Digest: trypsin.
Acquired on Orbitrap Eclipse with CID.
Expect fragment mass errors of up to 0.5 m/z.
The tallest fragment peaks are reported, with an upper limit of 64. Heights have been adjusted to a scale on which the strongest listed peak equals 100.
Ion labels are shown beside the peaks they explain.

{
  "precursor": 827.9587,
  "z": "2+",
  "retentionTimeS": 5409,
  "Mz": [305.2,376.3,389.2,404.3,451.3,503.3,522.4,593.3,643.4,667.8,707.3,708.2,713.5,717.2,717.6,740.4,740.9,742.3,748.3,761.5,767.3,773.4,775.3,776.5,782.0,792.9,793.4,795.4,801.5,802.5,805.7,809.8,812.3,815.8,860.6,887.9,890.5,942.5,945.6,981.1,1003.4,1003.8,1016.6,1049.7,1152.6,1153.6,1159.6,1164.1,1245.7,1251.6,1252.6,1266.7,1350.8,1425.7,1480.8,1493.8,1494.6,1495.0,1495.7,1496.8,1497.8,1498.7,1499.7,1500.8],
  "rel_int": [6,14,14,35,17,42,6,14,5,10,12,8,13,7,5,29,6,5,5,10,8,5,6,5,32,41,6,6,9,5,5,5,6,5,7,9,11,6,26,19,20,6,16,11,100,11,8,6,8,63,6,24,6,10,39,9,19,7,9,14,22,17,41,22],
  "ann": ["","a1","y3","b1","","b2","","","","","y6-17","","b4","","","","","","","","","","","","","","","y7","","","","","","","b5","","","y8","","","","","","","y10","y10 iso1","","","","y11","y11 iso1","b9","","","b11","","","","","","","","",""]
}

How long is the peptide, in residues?
Its length is 12 residues.

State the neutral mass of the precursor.
1653.903 Da, where the mass equals 2 times (m/z − 1.00728).

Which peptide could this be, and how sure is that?
  [TMTpro]-VVPLFAGYDVDR, probability 0.99

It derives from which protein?
Proteasome subunit beta (prcB, A0A291Q4S4), residues 130 to 141.